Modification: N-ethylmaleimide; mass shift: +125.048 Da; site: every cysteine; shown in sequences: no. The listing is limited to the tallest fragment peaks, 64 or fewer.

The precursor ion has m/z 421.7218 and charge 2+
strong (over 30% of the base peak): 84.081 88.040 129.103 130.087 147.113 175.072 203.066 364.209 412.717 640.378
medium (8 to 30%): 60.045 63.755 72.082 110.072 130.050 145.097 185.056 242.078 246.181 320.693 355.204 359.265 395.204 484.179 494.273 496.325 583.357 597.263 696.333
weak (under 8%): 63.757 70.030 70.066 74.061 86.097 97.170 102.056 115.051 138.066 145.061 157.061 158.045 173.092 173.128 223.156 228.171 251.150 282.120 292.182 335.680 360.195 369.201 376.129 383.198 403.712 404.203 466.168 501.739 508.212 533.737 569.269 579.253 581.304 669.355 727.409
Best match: DSGSHLVK (confidence 99%)
Error: -0.4 ppm | Intensity explained: 81% | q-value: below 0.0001 | Precursor neutral mass: 841.429 Da | Order taken from the database: none
Interpreted peaks:
- 60.045: imm S
- 72.082: imm V
- 84.081: imm K-NH3
- 86.097: imm L/I
- 88.040: a1
- 110.072: imm H
- 129.103: y1-H2O
- 130.087: y1-NH3
- 145.061: int(SG)
- 147.113: y1
- 175.072: a2
- 185.056: b2-H2O
- 203.066: b2
- 223.156: int(HL-CO)
- 228.171: y2-H2O
- 242.078: b3-H2O
- 246.181: y2
- 251.150: int(HL)
- 282.120: int(GSH)
- 292.182: y5^2+
- 320.693: y6^2+
- 355.204: y7-H2O^2+
- 359.265: y3
- 364.209: y7^2+
- 395.204: int(GSHL)
- 412.717: precursor-H2O^2+
- 466.168: b5-H2O
- 484.179: b5
- 496.325: y4
- 569.269: a6
- 579.253: b6-H2O
- 583.357: y5
- 597.263: b6
- 640.378: y6
- 696.333: b7
- 727.409: y7

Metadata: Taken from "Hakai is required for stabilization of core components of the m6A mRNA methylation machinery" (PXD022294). The sample originates from Drosophila melanogaster. Recorded for this sample: strain: S2R+; material: cells; genotype: control knockdown (lacZ dsRNA). The proteins were cleaved with trypsin. Spectra were acquired by HCD fragmentation; the instrument was Q Exactive Plus.